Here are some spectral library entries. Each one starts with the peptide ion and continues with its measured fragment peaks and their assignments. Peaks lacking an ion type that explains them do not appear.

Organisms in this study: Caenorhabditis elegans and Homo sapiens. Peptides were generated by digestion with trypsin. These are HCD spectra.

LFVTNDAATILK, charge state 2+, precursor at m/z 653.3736
120.081(84) (Imm-F)
129.102(5) (y1-H2O+)
130.086(8) (y1-NH3+)
147.113(12) (y1+)
173.128(4) (VT-CO internal)
201.123(7) (VT internal)
233.165(100) (a2+)
260.197(8) (y2+)
261.160(67) (b2+)
474.328(10) (y4+)
616.401(9) (y6+)
731.427(13) (y7+)
845.468(13) (y8+)
946.518(34) (y9+)
1045.587(26) (y10+)
How sure: confident